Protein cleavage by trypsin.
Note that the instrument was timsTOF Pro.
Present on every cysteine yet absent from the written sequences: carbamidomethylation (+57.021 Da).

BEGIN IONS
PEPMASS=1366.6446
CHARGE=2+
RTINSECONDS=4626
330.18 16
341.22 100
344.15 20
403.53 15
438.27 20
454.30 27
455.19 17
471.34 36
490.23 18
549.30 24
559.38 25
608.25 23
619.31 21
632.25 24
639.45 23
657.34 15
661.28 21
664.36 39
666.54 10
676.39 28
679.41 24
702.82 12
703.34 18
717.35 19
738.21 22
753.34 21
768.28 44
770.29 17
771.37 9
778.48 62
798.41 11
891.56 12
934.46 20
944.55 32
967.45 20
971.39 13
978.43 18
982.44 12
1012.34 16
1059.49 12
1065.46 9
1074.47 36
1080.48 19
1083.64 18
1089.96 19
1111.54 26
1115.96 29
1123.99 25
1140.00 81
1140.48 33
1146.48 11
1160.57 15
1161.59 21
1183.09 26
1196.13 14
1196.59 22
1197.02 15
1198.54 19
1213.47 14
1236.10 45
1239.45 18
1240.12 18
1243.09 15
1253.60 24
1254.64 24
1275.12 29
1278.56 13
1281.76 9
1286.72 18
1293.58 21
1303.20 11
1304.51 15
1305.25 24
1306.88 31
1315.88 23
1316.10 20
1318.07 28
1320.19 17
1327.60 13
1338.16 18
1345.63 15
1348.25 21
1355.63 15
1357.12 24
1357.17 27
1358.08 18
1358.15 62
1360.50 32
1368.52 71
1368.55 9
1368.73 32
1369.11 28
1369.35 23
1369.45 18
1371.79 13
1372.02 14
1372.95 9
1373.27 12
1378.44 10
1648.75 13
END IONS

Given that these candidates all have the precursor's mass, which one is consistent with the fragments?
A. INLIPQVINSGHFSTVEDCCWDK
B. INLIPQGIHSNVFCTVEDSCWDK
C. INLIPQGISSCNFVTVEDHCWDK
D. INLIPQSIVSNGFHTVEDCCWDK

Candidate A. Count the b and y ions that match: 12 for A, 8 for B, 7 for C and 9 for D.

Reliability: 99%
Identified fragments: 608.25 (y4), 768.28 (y5), 1012.34 (y7), 1140.00 (y19++), 341.22 (b3), 454.30 (b4), 679.41 (b6), 778.48 (b7), 891.56 (b8), 1286.72 (b12), 1236.10 (b21++), 1293.58 (b22++), 1358.15 (parent-NH3++), 438.27 (int(NLIP))